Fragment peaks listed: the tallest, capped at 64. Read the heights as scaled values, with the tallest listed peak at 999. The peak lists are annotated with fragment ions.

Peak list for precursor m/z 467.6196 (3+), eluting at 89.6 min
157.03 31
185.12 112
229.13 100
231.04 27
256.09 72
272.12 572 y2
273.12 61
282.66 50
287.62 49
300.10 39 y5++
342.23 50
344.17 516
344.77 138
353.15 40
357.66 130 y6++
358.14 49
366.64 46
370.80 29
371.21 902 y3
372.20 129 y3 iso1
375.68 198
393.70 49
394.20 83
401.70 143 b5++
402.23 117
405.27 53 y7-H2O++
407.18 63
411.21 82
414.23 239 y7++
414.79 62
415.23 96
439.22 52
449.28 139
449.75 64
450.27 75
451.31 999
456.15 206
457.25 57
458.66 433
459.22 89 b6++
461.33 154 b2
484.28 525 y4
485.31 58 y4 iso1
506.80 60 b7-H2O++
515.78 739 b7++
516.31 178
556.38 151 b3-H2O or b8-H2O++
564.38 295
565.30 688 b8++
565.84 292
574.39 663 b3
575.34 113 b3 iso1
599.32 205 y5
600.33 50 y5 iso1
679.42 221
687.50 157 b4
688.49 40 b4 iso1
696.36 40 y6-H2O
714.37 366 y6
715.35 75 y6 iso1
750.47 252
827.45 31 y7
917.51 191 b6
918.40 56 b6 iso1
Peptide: (+304.21)-GVLLDDLVPR (confidence 99%)
Modified residues: a TMTpro tag on the N-terminus; Elemental formula: C57[13C]7H110N14[15N]2O18; Monoisotopic mass: 1399.8360 Da; Mass error: +0.7 ppm; Intensity explained: 55%; Backbone bonds with an ion: 7 of 9; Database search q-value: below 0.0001; From protein: AAA+ ATPase domain-containing protein (KY5_6468c, A0A291QJ01); Location: 8-17; Organism: Streptomyces formicae; Precursor neutral mass: 1399.837 Da; Residues the ladder does not order: G1-V2, P9-R10

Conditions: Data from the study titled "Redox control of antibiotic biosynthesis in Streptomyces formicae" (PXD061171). Organism(s): Streptomyces formicae. The protein sample was treated with trypsin for digestion. The peptide ions were fragmented by CID; the mass spectrometer was Orbitrap Eclipse. Fragment tolerance: 0.5 m/z.